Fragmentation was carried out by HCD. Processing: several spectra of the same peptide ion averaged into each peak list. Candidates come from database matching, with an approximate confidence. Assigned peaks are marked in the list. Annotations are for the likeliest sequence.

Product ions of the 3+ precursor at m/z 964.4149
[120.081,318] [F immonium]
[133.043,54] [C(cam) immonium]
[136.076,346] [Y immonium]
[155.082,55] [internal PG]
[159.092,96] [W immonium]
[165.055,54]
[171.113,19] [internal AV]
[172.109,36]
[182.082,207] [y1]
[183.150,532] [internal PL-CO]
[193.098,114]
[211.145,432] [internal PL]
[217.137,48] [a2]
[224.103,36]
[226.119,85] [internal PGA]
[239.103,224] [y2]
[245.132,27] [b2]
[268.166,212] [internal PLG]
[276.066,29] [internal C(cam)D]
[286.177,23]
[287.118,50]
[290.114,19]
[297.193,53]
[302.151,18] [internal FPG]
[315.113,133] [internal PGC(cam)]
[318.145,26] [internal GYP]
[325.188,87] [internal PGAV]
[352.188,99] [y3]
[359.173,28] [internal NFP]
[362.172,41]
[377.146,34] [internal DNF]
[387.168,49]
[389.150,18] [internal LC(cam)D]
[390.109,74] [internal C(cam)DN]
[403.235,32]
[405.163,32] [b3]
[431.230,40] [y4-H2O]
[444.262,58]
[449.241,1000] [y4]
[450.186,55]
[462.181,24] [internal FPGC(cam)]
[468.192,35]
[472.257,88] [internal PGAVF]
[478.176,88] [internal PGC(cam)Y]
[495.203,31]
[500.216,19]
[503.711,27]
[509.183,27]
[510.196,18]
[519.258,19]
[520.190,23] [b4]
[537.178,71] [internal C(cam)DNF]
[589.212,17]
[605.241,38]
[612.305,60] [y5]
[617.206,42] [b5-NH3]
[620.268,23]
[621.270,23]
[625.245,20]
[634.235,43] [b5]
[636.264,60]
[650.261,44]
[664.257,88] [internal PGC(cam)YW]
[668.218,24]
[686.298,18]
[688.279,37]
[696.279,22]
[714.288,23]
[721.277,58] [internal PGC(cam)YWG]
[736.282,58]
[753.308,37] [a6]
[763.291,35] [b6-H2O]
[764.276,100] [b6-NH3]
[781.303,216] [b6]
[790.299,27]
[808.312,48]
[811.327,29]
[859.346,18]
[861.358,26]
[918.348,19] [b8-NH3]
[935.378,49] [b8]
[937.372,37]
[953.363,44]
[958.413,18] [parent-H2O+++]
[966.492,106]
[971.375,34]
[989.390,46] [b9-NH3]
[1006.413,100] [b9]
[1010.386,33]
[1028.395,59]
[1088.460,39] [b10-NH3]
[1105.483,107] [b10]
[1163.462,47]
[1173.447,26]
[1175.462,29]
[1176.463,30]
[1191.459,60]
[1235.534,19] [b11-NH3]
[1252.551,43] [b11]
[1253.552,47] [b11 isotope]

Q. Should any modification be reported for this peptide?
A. Reportable modification: yes; carbamidomethylation on C3 and carbamidomethylation on C14.

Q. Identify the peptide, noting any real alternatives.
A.
1. MLC(cam)DNFPGAVFPGC(cam)YWGSYGYPLGY | confident, 99%

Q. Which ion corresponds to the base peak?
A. m/z 449.241 is identified as y4, representing the last 4 residues (PLGY), charge 1+.